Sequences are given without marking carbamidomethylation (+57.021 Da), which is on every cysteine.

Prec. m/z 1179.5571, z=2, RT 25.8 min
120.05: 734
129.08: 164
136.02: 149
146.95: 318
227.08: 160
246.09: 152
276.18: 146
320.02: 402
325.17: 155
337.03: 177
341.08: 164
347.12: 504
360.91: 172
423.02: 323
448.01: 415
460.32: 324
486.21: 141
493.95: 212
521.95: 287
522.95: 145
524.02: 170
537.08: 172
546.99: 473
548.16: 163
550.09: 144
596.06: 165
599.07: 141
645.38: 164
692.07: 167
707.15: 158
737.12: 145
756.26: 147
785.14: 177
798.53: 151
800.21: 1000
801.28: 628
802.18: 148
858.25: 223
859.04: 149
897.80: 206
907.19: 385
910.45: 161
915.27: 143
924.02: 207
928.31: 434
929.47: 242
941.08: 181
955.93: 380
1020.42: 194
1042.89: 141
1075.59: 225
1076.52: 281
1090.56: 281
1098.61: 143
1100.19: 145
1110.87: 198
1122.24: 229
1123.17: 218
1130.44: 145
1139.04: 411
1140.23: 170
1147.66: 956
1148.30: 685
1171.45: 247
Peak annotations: y1 +K (146.95), y2 +V (246.09), y3 +T (347.12), y4 +L (460.32), y7 +PNE (800.21), y8 +K (928.31), y9 +F (1075.59), y16^2+ (955.93), y19^2+ +GFQ (1122.24), b3 +DGF (320.02), b4 +Q (448.01), b5 +V (546.99), b6 +C (707.15), y8-H2O (910.45), imm. F (120.05), b5 13C (548.16), y7 13C (801.28), y8 13C (929.47)
Likeliest peptide: DGFQVCM(ox)DVSQFKPNELTVK (confidence 99%)
Formula: C102H160N26O34S2
Calculated monoisotopic mass: 2357.1032 Da
Precursor error: -1.5 ppm
Matched intensity: 41%
Backbone bonds with an ion: 12 of 19
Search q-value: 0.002
Protein: Heat shock protein 27 (Hsp27, P02518)
Protein positions: 88-107
Neutral mass: 2357.100 Da

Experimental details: The study's record names Drosophila melanogaster and Homo sapiens. The study identifies INTS13 germline variants in families with an oral-facial-digital ciliopathy and tests how they affect Integrator complex assembly. These runs are affinity pull-downs from nuclear extracts of S2 cells expressing tagged wild-type INTS13, the two patient-derived INTS13 variants, or INTS15, compared with control pull-downs, to identify co-purifying Integrator subunits. Sample conditions: strain: S2. Proteins were subjected to digestion with trypsin. Analysis was carried out on Orbitrap Fusion. Fragment masses are of low resolution, good to about 0.5 m/z.